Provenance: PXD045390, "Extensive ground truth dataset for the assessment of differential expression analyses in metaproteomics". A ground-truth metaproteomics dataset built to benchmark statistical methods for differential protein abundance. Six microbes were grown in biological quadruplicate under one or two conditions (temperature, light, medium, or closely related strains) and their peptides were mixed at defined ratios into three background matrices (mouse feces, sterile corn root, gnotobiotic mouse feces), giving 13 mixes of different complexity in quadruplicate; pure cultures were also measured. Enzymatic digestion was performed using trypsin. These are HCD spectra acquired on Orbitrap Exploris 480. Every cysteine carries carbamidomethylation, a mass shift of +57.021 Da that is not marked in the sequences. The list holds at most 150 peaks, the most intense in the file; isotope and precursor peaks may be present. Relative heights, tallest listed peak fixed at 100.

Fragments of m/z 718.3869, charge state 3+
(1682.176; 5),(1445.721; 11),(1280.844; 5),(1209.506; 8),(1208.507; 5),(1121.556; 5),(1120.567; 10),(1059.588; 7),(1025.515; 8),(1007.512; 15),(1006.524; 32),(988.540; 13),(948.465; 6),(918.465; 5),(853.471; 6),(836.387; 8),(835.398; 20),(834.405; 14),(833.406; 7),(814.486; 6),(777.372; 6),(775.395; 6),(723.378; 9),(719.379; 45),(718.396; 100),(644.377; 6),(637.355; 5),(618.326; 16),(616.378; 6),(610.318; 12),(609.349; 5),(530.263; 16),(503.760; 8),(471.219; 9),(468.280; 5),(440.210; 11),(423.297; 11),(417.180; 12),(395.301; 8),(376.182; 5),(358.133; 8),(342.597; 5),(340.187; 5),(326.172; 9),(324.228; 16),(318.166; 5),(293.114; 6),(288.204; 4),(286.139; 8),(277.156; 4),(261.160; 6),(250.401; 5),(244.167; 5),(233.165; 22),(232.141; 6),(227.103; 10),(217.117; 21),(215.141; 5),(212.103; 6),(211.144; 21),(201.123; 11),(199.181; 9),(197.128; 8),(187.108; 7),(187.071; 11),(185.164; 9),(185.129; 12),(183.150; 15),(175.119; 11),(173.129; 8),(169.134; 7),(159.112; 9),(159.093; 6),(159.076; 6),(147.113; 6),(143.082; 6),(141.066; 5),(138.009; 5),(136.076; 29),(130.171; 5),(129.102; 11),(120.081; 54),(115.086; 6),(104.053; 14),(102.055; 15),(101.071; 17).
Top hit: ADVPLIVPEVNPDAISQFTK
Estimated probability: 90%
Modified residues: none
Formula: C98H157N23O31
Matched intensity: 26%
Cleavages seen: 8 of 19
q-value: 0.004
Residues the ladder does not order: A1-D2, P4-I6, P8-V10, P12-I15, S16-T19
Annotation:
Imm-Q 101.071
Imm-E 102.055
Imm-F 120.081
y1-18 129.102
y1 147.113
a2 159.076
b2 187.071
b3 286.139
internal PLI 324.228
internal VPE 326.172
internal VPLI 423.297
y9(2+) 503.760
b6 609.349
y5 610.318
y13(2+) 723.378
y9 1006.524
y10 1120.567
y13 1445.721